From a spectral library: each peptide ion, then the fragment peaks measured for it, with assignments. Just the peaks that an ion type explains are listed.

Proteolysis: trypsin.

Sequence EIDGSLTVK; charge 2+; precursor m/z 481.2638
102.055 7 a1
145.061 3 int. GS
147.113 24 y1
183.112 1 int. SL-H2O
201.123 4 int. SL
215.139 68 a2
225.123 19 b2-H2O
229.118 2 int. ID
246.179 16 y2
260.087 6 int. DGS
340.156 7 b3-H2O
347.229 21 y3
359.192 2 int. GSLT
373.172 3 int. IDGS
460.314 13 y4
484.203 3 b5-H2O
547.340 15 y5
604.367 41 y6
701.383 16 y7-H2O
719.393 100 y7
832.470 3 y8
Posterior probability: 0.99

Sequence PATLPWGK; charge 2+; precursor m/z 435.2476
129.101 97 y1-H2O
147.113 29 y1
204.135 23 y2
270.145 18 b3
390.215 12 y3
469.256 9 y4-H2O
487.267 100 y4
701.401 25 y6
772.435 40 y7
Posterior probability: 0.99